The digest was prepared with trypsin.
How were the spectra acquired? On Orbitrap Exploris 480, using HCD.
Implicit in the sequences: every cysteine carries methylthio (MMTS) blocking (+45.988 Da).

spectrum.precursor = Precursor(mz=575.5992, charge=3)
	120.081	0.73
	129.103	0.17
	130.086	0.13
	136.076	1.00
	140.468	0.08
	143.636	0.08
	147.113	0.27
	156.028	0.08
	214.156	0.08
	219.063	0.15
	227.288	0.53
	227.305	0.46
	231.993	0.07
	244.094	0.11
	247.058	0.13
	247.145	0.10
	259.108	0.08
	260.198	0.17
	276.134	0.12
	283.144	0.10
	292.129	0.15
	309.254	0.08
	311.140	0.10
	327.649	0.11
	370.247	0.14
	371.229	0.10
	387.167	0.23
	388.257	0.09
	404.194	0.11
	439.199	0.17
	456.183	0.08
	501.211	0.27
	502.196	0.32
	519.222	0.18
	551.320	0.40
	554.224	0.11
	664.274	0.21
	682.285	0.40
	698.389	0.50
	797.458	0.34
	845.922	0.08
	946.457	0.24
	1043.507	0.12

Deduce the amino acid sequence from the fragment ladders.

The precursor at m/z 575.5992, charge 3+, has a neutral mass of 1723.776 Da.

y ions: C-terminus first, starting mass water plus a proton (19.018):
y1 147.113: +128.095 = K
y2 260.198: +113.085 = L/I
y3 388.257: +128.059 = Q
y4 551.320: +163.063 = Y
y5 698.389: +147.069 = F
y6 797.458: +99.069 = V
y7 946.457: +148.999 = C(+45.99)
y8 1043.507: +97.050 = P
From the last y ion up to MH+: 681.28 = a stretch that the mass alone does not identify

b series | from N-terminus | start H+ (1.007):
b2 276.134: +275.127 = a gap consistent with F + Q, or K + M(+15.99)
b3 404.194: +128.060 = Q
b4 519.222: +115.028 = D
b5 682.285: +163.063 = Y

So far the sequence reads [275.127 Da]QDYPCVFYQLK, with masses in place of the unread parts. L = Leu or Ile.

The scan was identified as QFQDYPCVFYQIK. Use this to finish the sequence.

The gap of 275.127 is QF, calculated 275.127.
The whole peptide comes to 1723.774 Da, against 1723.776 measured.

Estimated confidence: 99%
Fragment assignments:
| m/z | ion |
|---|---|
| 120.081 | Imm-F |
| 129.103 | y1-H2O |
| 130.086 | y1-NH3 |
| 136.076 | Imm-Y |
| 147.113 | y1 |
| 219.063 | int. PC-CO |
| 244.094 | int. QD |
| 247.058 | int. PC |
| 247.145 | int. VF |
| 259.108 | b2-NH3 |
| 260.198 | y2 |
| 276.134 | b2 |
| 283.144 | int. FY-CO |
| 292.129 | int. YQ |
| 311.140 | int. FY |
| 370.247 | y3-H2O |
| 371.229 | y3-NH3 |
| 387.167 | b3-NH3 |
| 388.257 | y3 |
| 404.194 | b3 |
| 439.199 | int. FYQ |
| 501.211 | b4-H2O |
| 502.196 | b4-NH3 |
| 519.222 | b4 |
| 551.320 | y4 |
| 554.224 | int. FQDY |
| 664.274 | b5-H2O |
| 682.285 | b5 |
| 698.389 | y5 |
| 797.458 | y6 |
| 946.457 | y7 |
| 1043.507 | y8 |